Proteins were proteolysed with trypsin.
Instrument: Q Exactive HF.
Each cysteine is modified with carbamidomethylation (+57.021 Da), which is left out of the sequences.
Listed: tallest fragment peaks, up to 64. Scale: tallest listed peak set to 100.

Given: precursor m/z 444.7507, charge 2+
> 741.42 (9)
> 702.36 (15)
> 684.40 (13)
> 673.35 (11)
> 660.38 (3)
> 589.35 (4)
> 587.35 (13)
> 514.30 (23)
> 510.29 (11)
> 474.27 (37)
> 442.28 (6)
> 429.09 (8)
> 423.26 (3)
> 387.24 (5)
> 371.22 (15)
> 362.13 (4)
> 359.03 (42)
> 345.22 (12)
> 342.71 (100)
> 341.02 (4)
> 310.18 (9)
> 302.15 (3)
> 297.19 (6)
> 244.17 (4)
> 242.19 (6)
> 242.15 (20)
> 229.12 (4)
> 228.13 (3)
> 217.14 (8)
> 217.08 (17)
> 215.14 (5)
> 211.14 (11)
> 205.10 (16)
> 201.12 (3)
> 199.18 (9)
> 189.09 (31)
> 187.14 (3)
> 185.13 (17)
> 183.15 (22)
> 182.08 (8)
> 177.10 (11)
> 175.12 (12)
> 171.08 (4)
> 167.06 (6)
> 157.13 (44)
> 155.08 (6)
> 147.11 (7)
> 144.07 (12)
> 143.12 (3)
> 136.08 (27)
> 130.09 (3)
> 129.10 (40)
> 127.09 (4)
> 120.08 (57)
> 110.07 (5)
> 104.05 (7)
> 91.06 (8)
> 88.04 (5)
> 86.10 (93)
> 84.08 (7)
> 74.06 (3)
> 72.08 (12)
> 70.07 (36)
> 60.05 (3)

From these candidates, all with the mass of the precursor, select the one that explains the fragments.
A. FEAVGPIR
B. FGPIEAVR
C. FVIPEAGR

FGPIEAVR, candidate B. A count of matched b and y ions gives 4 for A, 10 for B and 3 for C.

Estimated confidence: 0.99
Interpreted peaks: P immonium (70.07), V immonium (72.08), L/I immonium (86.10), F immonium (120.08), int(GP-CO) (127.09), int(GP) (155.08), y1 (175.12), a2 (177.10), int(PI-CO) (183.15), b2 (205.10), int(PI) (211.14), b3 (302.15), y6++ (342.71), y3 (345.22), y7++ (371.22), y4 (474.27), int(PIEAV) (510.29), y5 (587.35), y6 (684.40), y7 (741.42)